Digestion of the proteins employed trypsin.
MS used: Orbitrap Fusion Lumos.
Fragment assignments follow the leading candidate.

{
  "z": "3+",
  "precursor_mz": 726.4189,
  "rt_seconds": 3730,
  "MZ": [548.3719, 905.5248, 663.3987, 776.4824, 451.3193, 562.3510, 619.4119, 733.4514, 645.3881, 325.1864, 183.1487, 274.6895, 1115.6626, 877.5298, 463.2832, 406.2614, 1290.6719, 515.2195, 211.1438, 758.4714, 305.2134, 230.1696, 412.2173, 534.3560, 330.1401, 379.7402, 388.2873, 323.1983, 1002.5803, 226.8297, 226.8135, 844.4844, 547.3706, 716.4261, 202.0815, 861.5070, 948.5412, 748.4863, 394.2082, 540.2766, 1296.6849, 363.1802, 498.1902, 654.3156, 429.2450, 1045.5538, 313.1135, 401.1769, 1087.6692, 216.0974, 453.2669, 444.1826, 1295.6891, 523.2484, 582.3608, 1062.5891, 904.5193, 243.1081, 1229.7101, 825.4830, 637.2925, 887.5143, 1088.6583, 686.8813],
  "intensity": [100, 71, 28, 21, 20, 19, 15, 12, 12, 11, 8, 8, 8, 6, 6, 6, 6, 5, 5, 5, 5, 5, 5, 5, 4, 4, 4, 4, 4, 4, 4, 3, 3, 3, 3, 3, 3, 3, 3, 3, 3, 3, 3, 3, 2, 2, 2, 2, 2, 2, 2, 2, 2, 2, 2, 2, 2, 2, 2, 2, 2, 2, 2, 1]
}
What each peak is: [(451.3193, "y(1)"), (548.3719, "y(2)"), (274.6895, "y(2)^2+"), (619.4119, "y(3)"), (733.4514, "y(4)"), (861.5070, "y(5)"), (948.5412, "y(6)"), (1062.5891, "y(7)"), (406.2614, "b(1)"), (463.2832, "b(2)"), (562.3510, "b(3)"), (663.3987, "b(4)"), (776.4824, "b(5)"), (905.5248, "b(6)"), (1002.5803, "b(7)"), (1115.6626, "b(8)"), (1229.7101, "b(9)"), (716.4261, "y(4)-NH3"), (844.4844, "y(5)-NH3"), (1045.5538, "y(7)-NH3"), (645.3881, "b(4)-H2O"), (758.4714, "b(5)-H2O"), (887.5143, "b(6)-H2O"), (534.3560, "a(3)"), (748.4863, "a(5)"), (877.5298, "a(6)"), (1087.6692, "a(8)"), (183.1487, "int. PI-CO"), (202.0815, "int. NS"), (211.1438, "int. PI"), (216.0974, "int. SQ"), (243.1081, "int. QN"), (325.1864, "int. PIN"), (330.1401, "int. NSQ"), (401.1769, "int. SQNA"), (412.2173, "int. PINS"), (444.1826, "int. NSQN"), (453.2669, "int. LEPI"), (540.2766, "int. PINSQ"), (654.3156, "int. PINSQN"), (305.2134, "intact tag")]
Proposed sequence: (tmtpro)-TGVTLEPINSQNAPK(tmtpro), 99%
Share of listed intensity explained: 86% | Measured neutral mass: 2176.235 Da